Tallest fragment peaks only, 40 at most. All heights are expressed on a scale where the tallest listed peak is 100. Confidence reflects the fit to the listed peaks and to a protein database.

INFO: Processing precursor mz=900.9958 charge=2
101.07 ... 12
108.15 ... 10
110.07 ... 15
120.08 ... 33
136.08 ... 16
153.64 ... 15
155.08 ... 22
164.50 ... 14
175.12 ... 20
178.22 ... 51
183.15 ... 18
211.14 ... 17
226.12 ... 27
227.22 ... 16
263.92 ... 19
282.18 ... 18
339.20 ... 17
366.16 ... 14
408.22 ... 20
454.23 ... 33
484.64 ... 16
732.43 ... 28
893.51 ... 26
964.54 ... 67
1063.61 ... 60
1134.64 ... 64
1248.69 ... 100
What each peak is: Y immonium (136.08); b2 (155.08); y1 (175.12); b3 (226.12); b4 (339.20); b5 (454.23); y7 (893.51); y8 (964.54); y9 (1063.61); y10 (1134.64); y11 (1248.69)
Proposed sequence: PGALDVNAVALDTLLYR
Probability: 0.99
Molecular formula: C81H133N21O25
Calculated mass: 1799.9781 Da
Precursor mass error: -0.6 ppm
Precursor neutral mass: 1799.977 Da
Cleavage: one end was not made by the enzyme
Residues the ladder does not order: P1-G2, L11-Y16

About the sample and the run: Conditions of this sample: run type: standard; material: synthetic tryptic peptide pool. Acquisition: HCD on Orbitrap Fusion ETD. These are synthetic peptides, not a digest.